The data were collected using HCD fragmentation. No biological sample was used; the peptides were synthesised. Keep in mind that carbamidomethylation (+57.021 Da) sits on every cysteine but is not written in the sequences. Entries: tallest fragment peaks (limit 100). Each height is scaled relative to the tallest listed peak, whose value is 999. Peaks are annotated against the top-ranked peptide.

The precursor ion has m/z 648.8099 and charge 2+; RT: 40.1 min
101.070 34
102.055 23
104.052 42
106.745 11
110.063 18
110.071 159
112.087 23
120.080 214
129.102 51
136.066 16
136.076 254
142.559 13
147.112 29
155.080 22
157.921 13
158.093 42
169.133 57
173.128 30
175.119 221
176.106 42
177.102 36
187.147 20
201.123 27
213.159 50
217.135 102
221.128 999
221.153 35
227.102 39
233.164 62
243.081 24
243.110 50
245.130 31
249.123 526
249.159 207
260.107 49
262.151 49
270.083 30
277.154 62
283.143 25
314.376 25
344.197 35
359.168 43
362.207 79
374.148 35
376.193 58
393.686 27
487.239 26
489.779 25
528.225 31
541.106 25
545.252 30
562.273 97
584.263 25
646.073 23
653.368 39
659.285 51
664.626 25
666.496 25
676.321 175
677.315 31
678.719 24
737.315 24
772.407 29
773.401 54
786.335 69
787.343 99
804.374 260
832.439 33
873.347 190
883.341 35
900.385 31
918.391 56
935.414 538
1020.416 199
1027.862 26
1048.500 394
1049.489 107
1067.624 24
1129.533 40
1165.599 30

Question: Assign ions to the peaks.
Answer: y1 +R 175.119; y2 +S 262.151; y3 +N 376.193; y4 +W 562.273; y5 +N 676.321; y6 +Q 804.374; y7 +M 935.414; y8 +I 1048.500; b2 +TF 249.123; b3 +I 362.207; y1-NH3 158.093; y3-NH3 359.168; y4-NH3 545.252; y5-NH3 659.285; y6-NH3 787.343; y6-H2O²⁺ 393.686; y7-NH3 918.391; b3-H2O 344.197; a2 221.128; int(IM-CO) 217.135; int(QN) 243.110; int(IM) 245.130; int(MQ) 260.107; int(MQN) 374.148; imm(Q) 101.070; imm(M) 104.052; imm(R-NH3) 112.087; imm(F) 120.080

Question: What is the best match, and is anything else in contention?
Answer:
1. TFIMQNWNSR [confident, 99%]

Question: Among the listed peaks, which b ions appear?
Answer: b2 and b3.

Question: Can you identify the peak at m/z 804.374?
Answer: m/z 804.374 = y6; the last 6 residues (QNWNSR), charge 1+.

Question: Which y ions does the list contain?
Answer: y1, y2, y3, y4, y5, y6, y7 and y8.